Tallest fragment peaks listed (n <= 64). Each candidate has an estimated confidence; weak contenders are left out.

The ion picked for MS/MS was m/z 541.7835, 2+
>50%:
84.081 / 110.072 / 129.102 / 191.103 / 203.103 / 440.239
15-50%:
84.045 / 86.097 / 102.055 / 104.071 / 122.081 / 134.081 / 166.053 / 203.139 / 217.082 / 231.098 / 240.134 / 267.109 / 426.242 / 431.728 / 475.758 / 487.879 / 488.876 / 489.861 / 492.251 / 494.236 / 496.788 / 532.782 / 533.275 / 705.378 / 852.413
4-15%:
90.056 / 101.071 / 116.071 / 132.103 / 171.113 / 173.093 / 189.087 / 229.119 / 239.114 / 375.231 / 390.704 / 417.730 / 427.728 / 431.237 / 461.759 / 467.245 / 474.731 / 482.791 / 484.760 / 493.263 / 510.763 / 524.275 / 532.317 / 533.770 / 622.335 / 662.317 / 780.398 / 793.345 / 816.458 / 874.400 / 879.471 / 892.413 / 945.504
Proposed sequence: HENIKTNQV 95%
Elemental formula: C45H75N15O16
Error: +0.8 ppm
Cleavages seen: 4 of 8
Protein match: Nuclear receptor corepressor 1 (NCOR1, O75376)
Precursor neutral mass: 1081.552 Da
Residues whose order the peaks leave open: N3-I4, T6-V9
What each peak is:
mz,ion
84.045,immonium E-18
84.081,immonium K-17
86.097,immonium L/I
101.071,immonium Q
102.055,immonium E
110.072,immonium H
229.119,y2-17
239.114,a2
267.109,b2
474.731,b8-17^2+
494.236,b4
532.782,p-18^2+
533.275,p-17^2+
622.335,b5
816.458,y7
945.504,y8

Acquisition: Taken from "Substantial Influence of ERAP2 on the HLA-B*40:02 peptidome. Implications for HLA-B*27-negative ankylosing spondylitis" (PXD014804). The origin of the sample is Homo sapiens. The sample: strain: HMy2.C1R transfected with HLA-B*40:02; material: B lymphoblastoid cells; extract: HLA class I-bound peptides (W6/32 immunoaffinity, acid elution). No digest: the peptides were measured without adding a protease. Instrument: Q Exactive, HCD.